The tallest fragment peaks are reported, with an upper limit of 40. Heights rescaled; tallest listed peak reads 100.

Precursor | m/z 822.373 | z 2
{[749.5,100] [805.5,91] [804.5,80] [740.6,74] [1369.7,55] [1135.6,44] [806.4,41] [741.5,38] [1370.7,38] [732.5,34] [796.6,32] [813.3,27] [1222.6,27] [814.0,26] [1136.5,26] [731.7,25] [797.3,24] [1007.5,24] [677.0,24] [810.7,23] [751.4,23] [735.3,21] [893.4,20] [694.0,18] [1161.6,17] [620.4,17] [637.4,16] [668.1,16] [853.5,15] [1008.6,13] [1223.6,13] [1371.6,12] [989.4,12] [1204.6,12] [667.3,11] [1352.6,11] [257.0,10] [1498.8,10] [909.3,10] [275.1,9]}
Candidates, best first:
  GPQTVHDASNQSFQQ	near certain
Mods: none | Molecular formula: C68H102N22O26 | Matched intensity: 47% | Backbone bonds with an ion: 9 of 14 | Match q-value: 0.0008 | Order not fixed by the main ion series: G1-V5, A8-S9
Fragment assignments:
275.1 y2
637.4 y5
751.4 y6
909.3 y8
1161.6 y10
620.4 b6
735.3 b7
893.4 b9
1007.5 b10
1135.6 b11
1222.6 b12
1369.7 b13
749.5 b14++
989.4 b10-H2O
1204.6 b12-H2O
1352.6 b13-NH3
813.3 prec-H2O++
1008.6 b10 isotope
1136.5 b11 isotope
1223.6 b12 isotope
1370.7 b13 isotope

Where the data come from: The sample was taken from Arabidopsis thaliana. Protease: trypsin. What were the spectra measured on? LTQ Orbitrap Velos. Fragment tolerance: 0.5 m/z.